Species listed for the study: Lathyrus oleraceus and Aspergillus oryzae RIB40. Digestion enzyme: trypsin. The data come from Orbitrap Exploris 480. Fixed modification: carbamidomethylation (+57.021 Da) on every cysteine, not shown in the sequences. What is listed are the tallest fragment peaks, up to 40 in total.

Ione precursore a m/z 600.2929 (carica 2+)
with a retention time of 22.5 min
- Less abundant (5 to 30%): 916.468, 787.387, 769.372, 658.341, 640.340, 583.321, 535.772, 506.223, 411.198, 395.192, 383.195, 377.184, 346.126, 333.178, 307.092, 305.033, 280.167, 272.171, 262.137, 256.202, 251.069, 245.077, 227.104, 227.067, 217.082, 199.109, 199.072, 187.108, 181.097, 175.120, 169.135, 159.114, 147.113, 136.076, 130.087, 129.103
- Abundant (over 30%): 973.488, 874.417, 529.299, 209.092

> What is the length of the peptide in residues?
11 amino acid residues.

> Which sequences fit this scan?
EPVSEEPVADK, 0.99

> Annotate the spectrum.
| m/z | ion |
|---|---|
| 129.10 | y1-H2O+ |
| 130.09 | y1-NH3+ |
| 147.11 | y1+ |
| 159.11 | int VS-CO |
| 187.11 | int VS |
| 199.07 | int SE-H2O |
| 199.11 | a2+ |
| 209.09 | b2-H2O+ |
| 217.08 | int SE |
| 227.10 | b2+ |
| 262.14 | y2+ |
| 333.18 | y3+ |
| 346.13 | int SEE |
| 383.20 | int PVAD |
| 395.19 | b4-H2O+ |
| 529.30 | y5+ |
| 535.77 | y10++ |
| 640.34 | y6-H2O+ |
| 658.34 | y6+ |
| 769.37 | y7-H2O+ |
| 787.39 | y7+ |
| 874.42 | y8+ |
| 973.49 | y9+ |

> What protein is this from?
DNA, SC102 (AO090102000117, Q2UB42, Aspergillus oryzae), residues 1103 to 1113.

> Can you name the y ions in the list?
y1, y2, y3, y5, y6, y7, y8, y9 and y10.